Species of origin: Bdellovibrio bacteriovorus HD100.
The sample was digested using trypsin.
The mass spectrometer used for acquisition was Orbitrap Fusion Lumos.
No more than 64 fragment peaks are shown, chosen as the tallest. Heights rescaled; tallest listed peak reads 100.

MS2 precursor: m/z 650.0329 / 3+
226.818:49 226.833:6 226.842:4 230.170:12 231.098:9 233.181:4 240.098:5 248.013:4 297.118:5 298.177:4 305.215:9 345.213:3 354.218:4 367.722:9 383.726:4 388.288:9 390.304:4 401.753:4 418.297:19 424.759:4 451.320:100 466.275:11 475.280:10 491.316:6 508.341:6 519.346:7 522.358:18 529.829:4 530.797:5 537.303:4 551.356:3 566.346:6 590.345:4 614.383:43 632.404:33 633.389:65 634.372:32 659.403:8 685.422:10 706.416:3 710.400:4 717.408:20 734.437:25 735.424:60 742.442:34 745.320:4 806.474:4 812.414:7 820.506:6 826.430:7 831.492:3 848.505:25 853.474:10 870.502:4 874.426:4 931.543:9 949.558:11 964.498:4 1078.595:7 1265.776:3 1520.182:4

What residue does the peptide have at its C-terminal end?
K, lysine.

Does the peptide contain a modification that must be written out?
Yes, the peptide bears a TMTpro tag on the N-terminus and a TMTpro tag on K12.

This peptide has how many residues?
12 residues in total.

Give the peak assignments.
y1 451.320
y2 614.383
y3 685.422
y4 742.442
y5 870.502
b1 418.297
b2 519.346
b3 634.372
b4 735.424
b5 848.505
b6 949.558
b7 1078.595
y5-NH3 853.474
b4-H2O 717.408
b6-H2O 931.543
a1 390.304
a5 820.506
TE internal 231.098
tag ion 305.215

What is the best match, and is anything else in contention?
[TMTpro]-ITDTLTEQGAYK[TMTpro], near certain

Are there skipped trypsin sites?
Zero missed sites.

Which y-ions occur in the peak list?
y1, y2, y3, y4 and y5.

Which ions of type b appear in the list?
b1, b2, b3, b4, b5, b6 and b7.